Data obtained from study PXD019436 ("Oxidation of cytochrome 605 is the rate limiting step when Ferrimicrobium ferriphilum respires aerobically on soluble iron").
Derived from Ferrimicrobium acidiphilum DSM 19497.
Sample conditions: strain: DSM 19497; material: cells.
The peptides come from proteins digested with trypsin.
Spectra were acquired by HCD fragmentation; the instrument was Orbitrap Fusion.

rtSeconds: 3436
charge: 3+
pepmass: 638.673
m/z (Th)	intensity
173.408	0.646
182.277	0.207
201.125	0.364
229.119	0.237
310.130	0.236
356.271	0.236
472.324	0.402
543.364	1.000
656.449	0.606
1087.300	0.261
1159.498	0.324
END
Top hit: DISEEVEIDEVIAALIR
Estimated confidence: very likely, 90%
Modifications: none | Monoisotopic mass: 1912.9993 Da | Explained intensity: 65% | Protein's organism: Ferrimicrobium acidiphilum | Observed mass: 1912.997 Da | Stretches of unproven order: D1-I2, S3-E10, A14-R17
Identified fragments: 472.324 (y4), 543.364 (y5), 656.449 (y6), 229.119 (b2), 1159.498 (b10), 201.125 (a2)